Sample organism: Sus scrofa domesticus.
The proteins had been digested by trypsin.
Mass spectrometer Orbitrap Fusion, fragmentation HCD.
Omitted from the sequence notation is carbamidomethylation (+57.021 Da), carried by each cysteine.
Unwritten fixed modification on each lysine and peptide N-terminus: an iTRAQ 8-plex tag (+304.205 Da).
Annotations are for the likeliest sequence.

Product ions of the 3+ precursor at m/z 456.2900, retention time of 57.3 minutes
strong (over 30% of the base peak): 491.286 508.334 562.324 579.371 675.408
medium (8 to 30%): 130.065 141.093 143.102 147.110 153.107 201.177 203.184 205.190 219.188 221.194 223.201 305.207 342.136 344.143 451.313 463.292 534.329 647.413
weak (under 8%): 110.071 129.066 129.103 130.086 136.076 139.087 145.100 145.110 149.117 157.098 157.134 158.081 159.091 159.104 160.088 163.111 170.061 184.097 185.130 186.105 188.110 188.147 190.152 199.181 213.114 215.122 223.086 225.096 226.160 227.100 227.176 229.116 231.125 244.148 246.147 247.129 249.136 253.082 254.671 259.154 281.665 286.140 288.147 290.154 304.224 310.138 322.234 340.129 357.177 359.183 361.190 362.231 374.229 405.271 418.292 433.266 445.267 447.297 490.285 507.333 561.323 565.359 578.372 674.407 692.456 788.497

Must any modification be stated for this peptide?
No.

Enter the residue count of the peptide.
The peptide has 7 residues.

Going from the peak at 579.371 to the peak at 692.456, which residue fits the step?
The two peaks differ by 113.085; this matches leucine or isoleucine (L/I), residue mass 113.084.

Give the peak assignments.
b2 at 562.32, b1 at 491.29, b3 at 675.41, y2 at 508.33, y3 at 579.37, y1 at 451.31, a1 at 463.29, a3 at 647.41, a2 at 534.33, y4 at 692.46, b4 at 788.50, imm(W) at 159.09, int(AG) at 129.07, y1^2 at 226.16, y2^2 at 254.67

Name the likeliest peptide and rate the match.
WALIAGK [0.95]

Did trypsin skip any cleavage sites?
Zero.

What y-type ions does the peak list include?
y1, y2, y3 and y4.

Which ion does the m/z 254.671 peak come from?
Peak at m/z 254.671, assigned y2^2: the last 2 residues (GK), charge 2+.